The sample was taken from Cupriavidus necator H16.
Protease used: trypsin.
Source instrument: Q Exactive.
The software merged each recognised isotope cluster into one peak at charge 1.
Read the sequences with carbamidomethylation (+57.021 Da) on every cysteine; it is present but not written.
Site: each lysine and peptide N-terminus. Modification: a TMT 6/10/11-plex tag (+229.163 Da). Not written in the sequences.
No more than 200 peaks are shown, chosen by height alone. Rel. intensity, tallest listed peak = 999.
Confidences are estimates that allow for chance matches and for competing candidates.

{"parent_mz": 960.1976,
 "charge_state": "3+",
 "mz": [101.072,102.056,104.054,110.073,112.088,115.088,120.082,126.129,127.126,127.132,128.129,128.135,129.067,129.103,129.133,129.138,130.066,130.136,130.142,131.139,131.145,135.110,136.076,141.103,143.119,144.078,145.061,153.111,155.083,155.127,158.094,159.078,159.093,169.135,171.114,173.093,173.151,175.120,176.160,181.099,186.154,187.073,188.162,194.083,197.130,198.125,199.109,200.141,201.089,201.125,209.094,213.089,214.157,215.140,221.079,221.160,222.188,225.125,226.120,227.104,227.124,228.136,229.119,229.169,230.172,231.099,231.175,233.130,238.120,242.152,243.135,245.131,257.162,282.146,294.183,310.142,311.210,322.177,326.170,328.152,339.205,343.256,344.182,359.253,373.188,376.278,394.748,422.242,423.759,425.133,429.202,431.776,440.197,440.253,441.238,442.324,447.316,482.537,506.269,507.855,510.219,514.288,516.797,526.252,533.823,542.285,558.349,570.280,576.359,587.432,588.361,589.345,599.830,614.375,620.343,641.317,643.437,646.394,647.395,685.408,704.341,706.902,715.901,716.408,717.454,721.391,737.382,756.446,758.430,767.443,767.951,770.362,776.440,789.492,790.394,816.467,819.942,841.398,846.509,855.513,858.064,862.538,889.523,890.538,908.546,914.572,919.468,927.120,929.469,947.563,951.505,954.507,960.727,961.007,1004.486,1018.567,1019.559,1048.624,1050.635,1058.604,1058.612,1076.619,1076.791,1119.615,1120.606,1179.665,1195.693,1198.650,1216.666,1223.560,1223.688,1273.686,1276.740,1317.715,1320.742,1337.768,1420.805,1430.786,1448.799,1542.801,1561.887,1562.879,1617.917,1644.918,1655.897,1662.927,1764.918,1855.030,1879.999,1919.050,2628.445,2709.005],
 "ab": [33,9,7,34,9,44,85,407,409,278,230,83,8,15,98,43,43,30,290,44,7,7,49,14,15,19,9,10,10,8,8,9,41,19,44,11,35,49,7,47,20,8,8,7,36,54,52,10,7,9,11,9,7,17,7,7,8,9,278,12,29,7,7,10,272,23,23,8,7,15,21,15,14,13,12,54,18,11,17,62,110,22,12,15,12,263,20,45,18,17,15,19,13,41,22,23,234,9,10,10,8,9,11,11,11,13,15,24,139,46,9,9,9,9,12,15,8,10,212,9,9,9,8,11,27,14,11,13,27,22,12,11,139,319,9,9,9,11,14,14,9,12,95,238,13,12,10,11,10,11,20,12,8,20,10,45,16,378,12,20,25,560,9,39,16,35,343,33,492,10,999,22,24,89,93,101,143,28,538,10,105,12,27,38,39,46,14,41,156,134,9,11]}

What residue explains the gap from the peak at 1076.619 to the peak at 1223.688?
The separation is 147.069, consistent with phenylalanine (F) at residue mass 147.068.

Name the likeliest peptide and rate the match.
KSDTWFPQLTPTELEAEAK (high)

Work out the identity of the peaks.
101.072 [immonium Q], 102.056 [immonium E], 120.082 [immonium F], 126.129 [tag reporter], 127.126 [tag reporter], 127.132 [tag reporter], 128.129 [tag reporter], 128.135 [tag reporter], 129.133 [tag reporter], 129.138 [tag reporter], 130.136 [tag reporter], 130.142 [tag reporter], 131.139 [tag reporter], 131.145 [tag reporter], 159.093 [immonium W], 171.114 [int TP-CO], 173.093 [int EA-CO], 181.099 [int TP-H2O], 197.130 [int LT-H2O], 198.125 [int PQ-CO], 199.109 [int TP], 201.089 [int EA], 213.089 [int TE-H2O], 214.157 [int QL-CO], 215.140 [int LT], 225.125 [int EL-H2O], 226.120 [int PQ], 227.124 [int PQ iso1], 230.172 [whole tag], 231.099 [int TE], 231.175 [whole tag iso1], 242.152 [int QL], 243.135 [int EL], 245.131 [int FP], 310.142 [int PTE-H2O], 328.152 [int PTE], 339.205 [int PQL], 344.182 [int TEL], 359.253 [y1-NH3], 373.188 [int FPQ], 376.278 [y1], 429.202 [int TPTE], 440.253 [int PQLT], 441.238 [int PTEL], 447.316 [y2], 558.349 [y3-H2O], 570.280 [int PTELE], 576.359 [y3], 587.432 [b1], 599.830 [y9-H2O 2+], 641.317 [int PTELEA], 647.395 [y4], 706.902 [y11-H2O 2+], 715.901 [y11 2+], 716.408 [y11 2+ iso1], 758.430 [y5-H2O], 776.440 [y5], 789.492 [b3], 819.942 [y13-NH3 2+], 862.538 [a4], 889.523 [y6], 890.538 [b4], 1018.567 [y7], 1048.624 [a5], 1058.604 [b5-H2O], 1076.619 [b5], 1119.615 [y8], 1195.693 [a6], 1198.650 [y9-H2O], 1216.666 [y9], 1223.688 [b6], 1317.715 [y10], 1320.742 [b7], 1420.805 [a8], 1448.799 [b8], 1561.887 [b9], 1562.879 [b9 iso1], 1644.918 [b10-H2O], 1662.927 [b10]

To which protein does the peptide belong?
Lipoprotein (E6A55_11710, A0AAE6DGJ9), residues 102 to 120; it is shared, with other genes numbering 1.

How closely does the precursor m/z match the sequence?
Calculation gives m/z 960.1984, hence an error of -0.8 ppm.

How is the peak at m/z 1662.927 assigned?
m/z 1662.927 is b10: the first 10 residues (KSDTWFPQLT), charge 1+.

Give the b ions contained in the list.
b1, b3, b4, b5, b6, b7, b8, b9 and b10.